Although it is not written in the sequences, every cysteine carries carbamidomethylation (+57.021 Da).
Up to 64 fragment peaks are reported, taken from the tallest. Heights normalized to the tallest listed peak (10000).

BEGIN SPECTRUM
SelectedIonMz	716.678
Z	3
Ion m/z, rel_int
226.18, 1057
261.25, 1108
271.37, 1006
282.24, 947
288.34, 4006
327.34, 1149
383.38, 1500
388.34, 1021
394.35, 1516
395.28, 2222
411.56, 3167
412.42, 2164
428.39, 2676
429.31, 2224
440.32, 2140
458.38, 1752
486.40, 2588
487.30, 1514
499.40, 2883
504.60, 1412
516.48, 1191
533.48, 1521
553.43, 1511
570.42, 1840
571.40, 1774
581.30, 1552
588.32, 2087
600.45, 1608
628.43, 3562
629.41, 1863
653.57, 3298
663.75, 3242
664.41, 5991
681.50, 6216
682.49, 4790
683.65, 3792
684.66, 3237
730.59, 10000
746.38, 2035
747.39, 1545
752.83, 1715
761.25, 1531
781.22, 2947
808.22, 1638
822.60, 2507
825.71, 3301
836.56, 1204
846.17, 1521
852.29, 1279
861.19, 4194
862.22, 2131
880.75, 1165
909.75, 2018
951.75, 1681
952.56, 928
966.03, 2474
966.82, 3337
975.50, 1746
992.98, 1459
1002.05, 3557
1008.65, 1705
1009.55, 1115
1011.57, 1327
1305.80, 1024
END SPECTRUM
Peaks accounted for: none made
Shortlist: none found

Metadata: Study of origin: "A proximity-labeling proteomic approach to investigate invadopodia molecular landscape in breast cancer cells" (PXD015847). The material is from Homo sapiens. Experimental condition: strain: MDA-MB-231; material: cells; extract: avidin pulldown of biotinylated proteins. The peptides come from proteins digested with trypsin. The measurements were made on LTQ Orbitrap Velos. Fragments were measured at unit resolution, so match them within 0.5 m/z.